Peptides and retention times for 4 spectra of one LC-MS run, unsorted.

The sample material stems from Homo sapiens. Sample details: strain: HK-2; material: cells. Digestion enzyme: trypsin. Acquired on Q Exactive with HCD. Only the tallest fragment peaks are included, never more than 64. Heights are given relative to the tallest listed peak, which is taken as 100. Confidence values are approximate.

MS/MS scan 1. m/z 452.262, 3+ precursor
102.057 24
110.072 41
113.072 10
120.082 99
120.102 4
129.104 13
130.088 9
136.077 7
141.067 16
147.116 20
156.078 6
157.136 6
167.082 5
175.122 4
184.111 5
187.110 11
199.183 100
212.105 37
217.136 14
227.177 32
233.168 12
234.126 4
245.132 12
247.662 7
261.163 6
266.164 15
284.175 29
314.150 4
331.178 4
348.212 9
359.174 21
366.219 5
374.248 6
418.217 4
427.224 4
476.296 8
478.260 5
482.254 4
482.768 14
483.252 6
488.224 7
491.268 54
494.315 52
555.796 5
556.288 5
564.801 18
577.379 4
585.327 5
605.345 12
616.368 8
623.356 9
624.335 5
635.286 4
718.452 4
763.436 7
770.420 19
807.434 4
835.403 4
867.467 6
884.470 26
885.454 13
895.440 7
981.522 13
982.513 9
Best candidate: LIFPNFEPLHK
Estimated confidence: confident, 99%
Matched peaks: y1+ +K at 147.116 | y2+ +H at 284.175 | y4+ +PL at 494.315 | y4++ at 247.662 | y5+ +E at 623.356 | y6+ +F at 770.420 | y7+ +N at 884.470 | y8+ +P at 981.522 | y8++ at 491.268 | y9++ +F at 564.801 | b2+ +LI at 227.177 | b3+ +F at 374.248 | y1-H2O+ at 129.104 | y1-NH3+ at 130.088 | y2-H2O+ at 266.164 | y5-H2O+ at 605.345 | y8-H2O++ at 482.254 | y9-H2O++ at 555.796 | y9-NH3++ at 556.288 | a2+ at 199.183 | internal PN-CO at 184.111 | internal PN at 212.105 | internal FP-CO at 217.136 | internal IF-CO at 233.168 | internal FP at 245.132 | internal IF at 261.163 | internal FPN at 359.174 | immonium E at 102.057 | immonium H at 110.072 | immonium F at 120.082
Eluted at 82.3 min

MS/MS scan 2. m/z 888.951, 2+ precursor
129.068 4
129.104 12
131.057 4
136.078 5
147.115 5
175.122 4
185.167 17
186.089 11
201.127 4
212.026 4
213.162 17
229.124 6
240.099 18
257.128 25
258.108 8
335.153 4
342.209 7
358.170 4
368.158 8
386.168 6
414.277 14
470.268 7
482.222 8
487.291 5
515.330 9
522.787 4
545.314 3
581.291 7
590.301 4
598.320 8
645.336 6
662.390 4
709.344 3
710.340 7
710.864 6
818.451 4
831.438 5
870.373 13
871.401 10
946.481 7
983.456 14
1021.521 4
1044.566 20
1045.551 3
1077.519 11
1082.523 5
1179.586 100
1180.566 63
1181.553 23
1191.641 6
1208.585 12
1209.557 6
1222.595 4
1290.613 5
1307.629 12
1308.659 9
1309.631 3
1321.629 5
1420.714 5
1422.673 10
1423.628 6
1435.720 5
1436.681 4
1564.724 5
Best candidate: VIEQQPVLC(cam)EVFC(cam)R
Estimated confidence: confident, 99%
Matched peaks: y1+ +R at 175.122 | y2+ +C(cam) at 335.153 | y3+ +F at 482.222 | y4+ +V at 581.291 | y5+ +E at 710.340 | y6+ +C(cam) at 870.373 | y7+ +L at 983.456 | y8+ +V at 1082.523 | y9+ +P at 1179.586 | y9++ at 590.301 | y10+ +Q at 1307.629 | y11+ +Q at 1435.720 | y12+ +E at 1564.724 | b2+ +VI at 213.162 | b3+ +E at 342.209 | b4+ +Q at 470.268 | b5+ +Q at 598.320 | y10-NH3+ at 1290.613 | y11-H2O++ at 709.344 | a2+ at 185.167 | internal EQQ-H2O at 368.158 | internal EQQ at 386.168
Eluted at 78.6 min

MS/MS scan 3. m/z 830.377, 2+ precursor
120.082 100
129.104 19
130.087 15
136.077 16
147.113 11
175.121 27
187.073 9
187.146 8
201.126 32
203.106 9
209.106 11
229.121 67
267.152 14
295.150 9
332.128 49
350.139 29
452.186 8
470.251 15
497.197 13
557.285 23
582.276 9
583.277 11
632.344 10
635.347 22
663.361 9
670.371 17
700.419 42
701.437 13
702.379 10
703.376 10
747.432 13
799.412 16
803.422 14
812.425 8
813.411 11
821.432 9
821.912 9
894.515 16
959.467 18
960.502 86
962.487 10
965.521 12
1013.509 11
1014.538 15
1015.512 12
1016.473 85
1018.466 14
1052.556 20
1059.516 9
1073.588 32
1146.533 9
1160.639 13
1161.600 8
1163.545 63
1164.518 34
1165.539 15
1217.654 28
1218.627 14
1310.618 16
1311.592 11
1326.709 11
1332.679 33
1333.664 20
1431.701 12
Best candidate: DSFFFGC(cam)ELSGHTR
Estimated confidence: confident, 99%
Matched peaks: y1+ +R at 175.121 | y4+ +GHT at 470.251 | y5+ +S at 557.285 | y6+ +L at 670.371 | y7+ +E at 799.412 | y9+ +GC(cam) at 1016.473 | y10+ +F at 1163.545 | y10++ at 582.276 | y11+ +F at 1310.618 | b3+ +DSF at 350.139 | b4+ +F at 497.197 | y10-NH3+ at 1146.533 | b3-H2O+ at 332.128 | immonium F at 120.082
Eluted at 62.2 min

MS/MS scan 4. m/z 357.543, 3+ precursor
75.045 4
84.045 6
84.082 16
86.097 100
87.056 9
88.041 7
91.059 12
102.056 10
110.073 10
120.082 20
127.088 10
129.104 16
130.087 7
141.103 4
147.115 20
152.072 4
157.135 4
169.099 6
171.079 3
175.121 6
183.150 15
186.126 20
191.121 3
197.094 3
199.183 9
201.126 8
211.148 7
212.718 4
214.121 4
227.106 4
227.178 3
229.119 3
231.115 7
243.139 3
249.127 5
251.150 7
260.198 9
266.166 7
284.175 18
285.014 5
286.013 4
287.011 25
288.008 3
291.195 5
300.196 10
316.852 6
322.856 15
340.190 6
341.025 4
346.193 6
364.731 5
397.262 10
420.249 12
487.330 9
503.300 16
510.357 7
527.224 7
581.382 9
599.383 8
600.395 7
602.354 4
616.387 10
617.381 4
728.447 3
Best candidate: NVEFALIHK
Estimated confidence: confident, 99%
Matched peaks: y1+ +K at 147.115 | y2+ +H at 284.175 | y3+ +I at 397.262 | y5+ +AL at 581.382 | y5++ at 291.195 | y6+ +F at 728.447 | y6++ at 364.731 | b2+ +NV at 214.121 | y1-H2O+ at 129.104 | y1-NH3+ at 130.087 | y2-H2O+ at 266.166 | y7-H2O++ at 420.249 | b2-NH3+ at 197.094 | a1+ at 87.056 | a2+ at 186.126 | internal LI-CO at 199.183 | internal VE-CO at 201.126 | internal LI at 227.178 | internal VE at 229.119 | immonium E-H2O at 84.045 | immonium K-NH3 at 84.082 | immonium L/I at 86.097 | immonium E at 102.056 | immonium H at 110.073 | immonium F at 120.082
Eluted at 33.6 min